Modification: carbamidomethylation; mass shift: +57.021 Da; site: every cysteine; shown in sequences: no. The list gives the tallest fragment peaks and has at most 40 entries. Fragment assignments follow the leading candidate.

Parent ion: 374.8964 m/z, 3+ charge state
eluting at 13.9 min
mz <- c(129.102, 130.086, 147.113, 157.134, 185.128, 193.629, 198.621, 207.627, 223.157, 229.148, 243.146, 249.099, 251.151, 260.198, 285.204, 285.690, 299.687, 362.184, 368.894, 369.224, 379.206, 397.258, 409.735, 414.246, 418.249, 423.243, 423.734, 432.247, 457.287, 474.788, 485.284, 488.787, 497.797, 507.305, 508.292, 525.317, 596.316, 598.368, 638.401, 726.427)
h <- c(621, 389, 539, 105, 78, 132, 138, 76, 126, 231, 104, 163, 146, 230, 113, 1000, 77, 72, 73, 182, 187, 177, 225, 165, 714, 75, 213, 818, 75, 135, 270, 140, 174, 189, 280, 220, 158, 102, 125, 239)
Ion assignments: {"y1": 147.11, "y2": 260.20, "y3": 397.26, "y4": 525.32, "y5": 638.40, "b2": 285.20, "b3": 414.25, "b3++": 207.63, "b4": 485.28, "b4++": 243.15, "b5": 598.37, "b5++": 299.69, "b6": 726.43, "b7++": 432.25, "b8++": 488.79, "y1-H2O": 129.10, "y1-NH3": 130.09, "y4-H2O": 507.31, "y4-NH3": 508.29, "y8-H2O++": 474.79, "b3-H2O++": 198.62, "b7-H2O++": 423.24, "b7-NH3++": 423.73, "a4": 457.29, "parent-H2O+++": 368.89, "parent-NH3+++": 369.22, "internal-AL-CO": 157.13, "internal-AL": 185.13, "internal-HI-CO": 223.16, "internal-HI": 251.15}
Peptide: RKEALQHIK
Estimated confidence: near certain
Competing matches: none
Chemical formula: C49H87N17O13 | Calculated monoisotopic mass: 1121.6669 Da | Share of listed intensity explained: 67% | Cleavages seen: 7 of 8 | From protein: Complement C3 (LOC127354389, A0A8C4HN87) | Organism: Dicentrarchus labrax | Measured neutral mass: 1121.667 Da | Order not shown by the fragments: R1-K2

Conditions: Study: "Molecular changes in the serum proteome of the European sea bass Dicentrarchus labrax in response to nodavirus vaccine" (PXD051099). The sample was sourced from Dicentrarchus labrax. Recorded for this sample: material: blood serum. For digestion, trypsin was used. For these measurements the instrument was Orbitrap Exploris 480.